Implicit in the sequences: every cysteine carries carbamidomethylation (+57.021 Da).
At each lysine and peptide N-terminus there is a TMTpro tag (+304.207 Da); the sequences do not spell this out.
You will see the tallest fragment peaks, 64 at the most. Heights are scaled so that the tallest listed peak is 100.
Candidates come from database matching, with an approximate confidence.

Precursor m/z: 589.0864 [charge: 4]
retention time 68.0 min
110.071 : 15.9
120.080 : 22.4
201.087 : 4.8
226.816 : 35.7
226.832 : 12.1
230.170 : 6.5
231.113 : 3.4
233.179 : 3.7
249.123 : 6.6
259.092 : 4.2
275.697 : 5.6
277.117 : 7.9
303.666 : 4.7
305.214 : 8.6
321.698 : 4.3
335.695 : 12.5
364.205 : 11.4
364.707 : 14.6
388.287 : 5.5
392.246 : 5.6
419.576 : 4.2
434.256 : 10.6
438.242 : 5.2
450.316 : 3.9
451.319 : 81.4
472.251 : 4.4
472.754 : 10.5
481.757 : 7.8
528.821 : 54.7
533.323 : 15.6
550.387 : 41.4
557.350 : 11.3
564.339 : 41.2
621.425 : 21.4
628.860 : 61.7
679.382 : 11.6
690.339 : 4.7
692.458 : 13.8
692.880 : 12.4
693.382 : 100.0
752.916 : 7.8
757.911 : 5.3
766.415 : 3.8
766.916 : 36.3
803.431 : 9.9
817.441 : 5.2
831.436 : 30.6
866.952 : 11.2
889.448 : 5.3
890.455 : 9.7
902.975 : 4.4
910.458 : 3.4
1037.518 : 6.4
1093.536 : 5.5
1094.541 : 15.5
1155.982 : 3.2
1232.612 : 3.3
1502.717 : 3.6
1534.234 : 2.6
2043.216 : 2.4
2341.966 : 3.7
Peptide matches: {"SMTKAEEFEAAVK": "very high, 99%"}
Molecular formula: C86[13C]21H176N18[15N]6O31S
Calculated monoisotopic mass: 2352.3181 Da
Explained intensity: 63%
Cleavages seen: 10 of 12
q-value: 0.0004
Measured neutral mass: 2352.316 Da
Order taken from the database: M2-K4
Fragment ions: Imm-F = 120.08, internal AE = 201.09, internal EF-CO = 249.12, internal EE = 259.09, y(2) 2+ = 275.70, internal EF = 277.12, whole tag = 305.21, b(1) = 392.25, y(1) = 451.32, b(4) 2+ = 528.82, y(2) = 550.39, b(5) 2+ = 564.34, y(3) = 621.43, b(6) 2+ = 628.86, y(4) = 692.46, b(7) 2+ = 693.38, b(8)-H2O 2+ = 757.91, b(8) 2+ = 766.92, b(9) 2+ = 831.44, b(10) 2+ = 866.95

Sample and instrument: Derived from Bdellovibrio bacteriovorus HD100. Conditions of this sample: strain: HD100 and K-12 MG1655; material: cell pellet; genotype: wild type; medium: Ca/HEPES buffer. Cleavage enzyme: trypsin. For these measurements the instrument was Orbitrap Fusion Lumos.